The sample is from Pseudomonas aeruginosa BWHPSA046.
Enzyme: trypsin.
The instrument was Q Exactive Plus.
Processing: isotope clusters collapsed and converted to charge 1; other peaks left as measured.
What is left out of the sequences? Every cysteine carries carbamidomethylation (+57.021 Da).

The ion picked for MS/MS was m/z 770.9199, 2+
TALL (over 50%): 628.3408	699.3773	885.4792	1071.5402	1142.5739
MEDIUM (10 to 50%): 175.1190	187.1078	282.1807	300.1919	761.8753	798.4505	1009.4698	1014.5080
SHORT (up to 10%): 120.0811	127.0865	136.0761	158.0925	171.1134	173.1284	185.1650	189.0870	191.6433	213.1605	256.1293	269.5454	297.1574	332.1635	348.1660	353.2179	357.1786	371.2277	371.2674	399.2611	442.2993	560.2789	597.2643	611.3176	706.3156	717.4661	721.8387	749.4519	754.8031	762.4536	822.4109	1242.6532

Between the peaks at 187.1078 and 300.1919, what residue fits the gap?
The spacing of 113.0841 matches leucine or isoleucine (L/I), whose residue mass is 113.0841.

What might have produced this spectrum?
VSLVAGESVAPGAVER, probability 99%

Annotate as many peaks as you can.
y12 (1142.57); y11 (1071.54); y6 (628.34); y7 (699.38); y9 (885.48); b3-H2O (282.18); b3 (300.19); y8 (798.45); y1 (175.12); b2 (187.11); b4 (399.26); int. SLVA (371.23); int. VAGE (357.18); y6-NH3 (611.32); int. LV (213.16); int. LV-CO (185.17); a4 (371.27); y1-NH3 (158.09); int. APGA (297.16); int. VA (171.11)

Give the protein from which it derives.
MFS transporter (GNQ48_22010, A0A232DG50), residues 594 to 609.

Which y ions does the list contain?
y1, y6, y7, y8, y9, y11 and y12.

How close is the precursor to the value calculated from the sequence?
m/z calculated: 770.9201. Resulting error: -0.3 ppm.

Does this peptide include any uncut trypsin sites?
Missed cleavages: none.